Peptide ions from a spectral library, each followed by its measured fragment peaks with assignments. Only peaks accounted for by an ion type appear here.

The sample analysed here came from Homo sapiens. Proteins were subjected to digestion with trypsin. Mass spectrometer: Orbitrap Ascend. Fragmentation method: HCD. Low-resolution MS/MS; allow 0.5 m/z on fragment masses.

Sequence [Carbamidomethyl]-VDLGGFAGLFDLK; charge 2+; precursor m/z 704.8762
129.08;100 a1,242.13;8 y2-H2O,244.04;26 a2,260.18;11 y2,272.09;84 b2,375.20;10 y3,385.27;12 b3,424.22;6 b4-H2O,
442.14;7 b4,499.30;9 b5,522.33;22 y4,635.43;7 y5,692.43;22 y6,763.56;31 y7,910.60;13 y8,967.62;25 y9,
1024.58;76 y10,1137.65;52 y11,1252.76;31 y12
Confidence in the match: probable

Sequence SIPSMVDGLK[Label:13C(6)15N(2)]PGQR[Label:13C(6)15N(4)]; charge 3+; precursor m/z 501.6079
173.10;31 a2,185.11;22 y1,280.19;8 b3-H2O,298.22;11 b3,370.19;8 y3,385.29;8 b4,387.19;12 y7^2+,467.24;31 y4,
494.29;7 y9^2+,560.02;24 y10^2+,603.41;33 y5,651.83;29 y12^2+,698.39;7 y6-H2O,716.46;100 y6,717.43;28 y6 isotope,773.57;12 y7,
888.53;16 y8
Confidence in the match: confident

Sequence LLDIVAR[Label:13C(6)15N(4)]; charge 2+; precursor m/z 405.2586
167.15;4 y1-H2O,185.09;13 y1,199.15;29 a2,227.10;5 b2,238.07;6 y2-H2O,256.14;4 y2,337.16;5 y3-H2O,342.16;5 b3,
355.21;10 y3,468.34;34 y4,469.48;1 y4 isotope,565.38;3 y5-H2O,566.35;3 y5-NH3,583.44;100 y5,696.47;28 y6
Confidence in the match: confident

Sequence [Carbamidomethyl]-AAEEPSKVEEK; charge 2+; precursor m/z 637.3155
129.00;18 b1,172.12;87 a2,200.09;36 b2,329.03;37 b3,387.16;28 y3-H2O,573.27;48 y10^2+,628.29;20 precursor-H2O^2+,798.46;22 y7-H2O,
816.49;100 y7,945.50;22 y8,998.65;16 b9,1074.63;72 y9,1145.53;25 y10
Confidence in the match: probable